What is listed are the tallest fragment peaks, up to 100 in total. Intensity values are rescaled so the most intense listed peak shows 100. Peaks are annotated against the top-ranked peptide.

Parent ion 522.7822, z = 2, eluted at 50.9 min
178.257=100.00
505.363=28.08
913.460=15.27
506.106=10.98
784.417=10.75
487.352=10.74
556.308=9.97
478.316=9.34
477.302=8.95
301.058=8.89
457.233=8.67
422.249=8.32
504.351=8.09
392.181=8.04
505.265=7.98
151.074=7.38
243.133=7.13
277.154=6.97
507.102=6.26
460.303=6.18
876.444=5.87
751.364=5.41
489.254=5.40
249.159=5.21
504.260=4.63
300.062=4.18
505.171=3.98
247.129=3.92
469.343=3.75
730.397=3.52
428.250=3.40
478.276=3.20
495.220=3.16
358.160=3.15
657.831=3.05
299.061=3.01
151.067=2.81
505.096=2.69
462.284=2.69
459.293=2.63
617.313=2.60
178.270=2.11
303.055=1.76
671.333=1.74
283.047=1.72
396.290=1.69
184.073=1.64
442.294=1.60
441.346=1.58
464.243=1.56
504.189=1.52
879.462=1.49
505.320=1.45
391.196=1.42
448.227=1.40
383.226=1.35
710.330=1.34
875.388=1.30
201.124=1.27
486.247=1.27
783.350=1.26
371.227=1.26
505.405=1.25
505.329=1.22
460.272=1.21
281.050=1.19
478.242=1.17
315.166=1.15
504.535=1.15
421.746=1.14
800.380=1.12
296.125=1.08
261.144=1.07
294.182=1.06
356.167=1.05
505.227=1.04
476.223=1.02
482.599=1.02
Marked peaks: [(261.144, "y2"), (489.254, "y4"), (617.313, "y5"), (730.397, "y6"), (315.166, "b3"), (428.250, "b4"), (556.308, "b5"), (671.333, "b6"), (784.417, "b7"), (913.460, "b8"), (457.233, "b8^2+"), (243.133, "y2-H2O"), (448.227, "b8-H2O^2+")]
Putative peptide: GEKLQDLEL - 99%
Modified residues: none
Calculated mass: 1043.5499 Da
Error: -0.0 ppm
Protein's organism: Homo sapiens

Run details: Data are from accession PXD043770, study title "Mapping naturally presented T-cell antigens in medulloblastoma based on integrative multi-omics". The sample was sourced from Homo sapiens. No protease was used to prepare these peptides. MS/MS on Orbitrap Fusion Lumos, fragmentation by CID.